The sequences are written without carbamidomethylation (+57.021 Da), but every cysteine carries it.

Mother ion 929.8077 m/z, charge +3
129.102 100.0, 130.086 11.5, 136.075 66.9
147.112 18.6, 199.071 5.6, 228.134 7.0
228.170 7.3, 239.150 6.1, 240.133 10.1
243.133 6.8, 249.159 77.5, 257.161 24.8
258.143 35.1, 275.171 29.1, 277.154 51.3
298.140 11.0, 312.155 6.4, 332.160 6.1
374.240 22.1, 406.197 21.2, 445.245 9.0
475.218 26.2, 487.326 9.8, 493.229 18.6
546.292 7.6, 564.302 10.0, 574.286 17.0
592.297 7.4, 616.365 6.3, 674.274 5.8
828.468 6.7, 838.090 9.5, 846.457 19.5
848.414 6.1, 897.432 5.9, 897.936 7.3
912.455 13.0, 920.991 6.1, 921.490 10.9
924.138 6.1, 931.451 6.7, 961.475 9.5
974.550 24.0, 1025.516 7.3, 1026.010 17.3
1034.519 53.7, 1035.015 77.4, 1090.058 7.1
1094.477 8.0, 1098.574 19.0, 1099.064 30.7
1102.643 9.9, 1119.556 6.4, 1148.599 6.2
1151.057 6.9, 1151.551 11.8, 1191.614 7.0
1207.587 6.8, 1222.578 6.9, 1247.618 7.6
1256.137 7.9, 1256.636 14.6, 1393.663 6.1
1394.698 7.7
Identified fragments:
147.112 → y1
275.171 → y2
374.240 → y3
487.326 → y4
616.365 → y5
846.457 → y7
974.550 → y8
1102.643 → y9
912.455 → y15(2+)
1034.519 → y17(2+)
1191.614 → y20(2+)
1256.137 → y21(2+)
277.154 → b2
406.197 → b3
493.229 → b4
592.297 → b5
1393.663 → b12
1151.057 → b19(2+)
1207.587 → b20(2+)
129.102 → y1-18
130.086 → y1-17
257.161 → y2-18
258.143 → y2-17
1025.516 → y17-18(2+)
1026.010 → y17-17(2+)
1090.058 → y18-17(2+)
1247.618 → y21-17(2+)
475.218 → b4-18
574.286 → b5-18
249.159 → a2
564.302 → a5
924.138 → p-17(3+)
228.134 → internal-VQ
228.170 → internal-VK
243.133 → internal-LE
674.274 → internal-PFANED
136.075 → immonium Y
1035.015 → y17(2+)+i
1151.551 → b19(2+)+i
1256.636 → y21(2+)+i
Peptide: YLESVKPFANEDEYKKTEEIVQK
ID confidence: 0.99
Mods: none | Molecular formula: C126H195N29O42 | Calculated monoisotopic mass: 2786.4014 Da | Share of listed intensity explained: 80% | From protein: Peroxisomal carnitine O-octanoyltransferase (Crot, Q9DC50) | Protein positions: 35-57 | Protein's organism: Mus musculus | Order not shown by the fragments: Y1-L2, P7-F8, A9-D12, E13-Y14, T17-E18

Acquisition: The sample comes from Mus musculus. Enzymatic digestion was performed using trypsin. Peptides were fragmented with HCD and the spectra were recorded on Orbitrap Exploris 480.